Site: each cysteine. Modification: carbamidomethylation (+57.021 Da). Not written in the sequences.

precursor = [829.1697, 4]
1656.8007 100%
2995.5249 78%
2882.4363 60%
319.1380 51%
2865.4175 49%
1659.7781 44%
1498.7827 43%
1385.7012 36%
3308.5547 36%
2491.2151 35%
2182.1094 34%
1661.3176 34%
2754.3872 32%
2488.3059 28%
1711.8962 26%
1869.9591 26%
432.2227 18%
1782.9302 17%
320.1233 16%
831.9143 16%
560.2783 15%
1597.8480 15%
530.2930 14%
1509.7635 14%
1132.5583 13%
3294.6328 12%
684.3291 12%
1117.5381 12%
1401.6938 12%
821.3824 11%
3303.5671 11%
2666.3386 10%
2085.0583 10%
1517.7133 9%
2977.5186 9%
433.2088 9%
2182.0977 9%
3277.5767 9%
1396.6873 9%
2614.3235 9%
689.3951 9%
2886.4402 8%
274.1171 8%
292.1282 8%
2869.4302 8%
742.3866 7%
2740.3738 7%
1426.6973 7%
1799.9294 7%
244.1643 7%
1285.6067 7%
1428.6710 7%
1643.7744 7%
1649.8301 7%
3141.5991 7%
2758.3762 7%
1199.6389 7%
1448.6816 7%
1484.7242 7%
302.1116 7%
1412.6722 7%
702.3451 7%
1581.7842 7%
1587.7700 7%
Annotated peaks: no ion series assigned
Potential peptides: unassigned
Observed mass: 3312.650 Da

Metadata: Organism of origin: Homo sapiens. Conditions of this sample: strain: Caco-2; material: cells. enzyme=trypsin. Instrument: Q Exactive. Where isotope peaks gave a fragment's charge, it was converted to its singly charged m/z.